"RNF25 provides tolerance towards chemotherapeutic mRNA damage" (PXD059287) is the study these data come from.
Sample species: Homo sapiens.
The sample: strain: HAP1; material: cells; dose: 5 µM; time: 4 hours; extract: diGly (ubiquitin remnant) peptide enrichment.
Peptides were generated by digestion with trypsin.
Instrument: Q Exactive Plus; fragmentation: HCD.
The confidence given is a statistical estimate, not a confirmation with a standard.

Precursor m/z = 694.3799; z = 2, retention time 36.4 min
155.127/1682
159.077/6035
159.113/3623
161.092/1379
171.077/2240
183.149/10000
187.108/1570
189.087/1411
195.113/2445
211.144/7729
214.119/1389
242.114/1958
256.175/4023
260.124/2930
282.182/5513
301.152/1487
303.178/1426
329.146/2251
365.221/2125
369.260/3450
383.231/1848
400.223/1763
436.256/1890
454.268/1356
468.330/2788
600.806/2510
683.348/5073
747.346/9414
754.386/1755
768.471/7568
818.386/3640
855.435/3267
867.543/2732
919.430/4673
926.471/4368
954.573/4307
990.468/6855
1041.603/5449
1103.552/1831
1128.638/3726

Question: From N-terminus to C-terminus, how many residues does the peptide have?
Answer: 14 residues in total.

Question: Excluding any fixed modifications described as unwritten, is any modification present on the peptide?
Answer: Yes. Present: a heavy SILAC label on K14.

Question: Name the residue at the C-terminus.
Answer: Residue: lysine (K).

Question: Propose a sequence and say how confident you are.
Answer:
1) SATSSSVSNVVITK[+8.0142] [0.99]

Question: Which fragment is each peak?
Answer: 155.127 -> y_1 | 256.175 -> y_2 | 369.260 -> y_3 | 468.330 -> y_4 | 768.471 -> y_7 | 867.543 -> y_8 | 954.573 -> y_9 | 1041.603 -> y_10 | 1128.638 -> y_11 | 159.077 -> b_2 | 260.124 -> b_3 | 242.114 -> b_3-H2O | 329.146 -> b_4-H2O | 301.152 -> internal VSN | 400.223 -> internal VSNV

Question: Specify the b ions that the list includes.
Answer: b2 and b3.

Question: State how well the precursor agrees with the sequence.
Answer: theoretical_mz=694.3796; error=+0.5 ppm.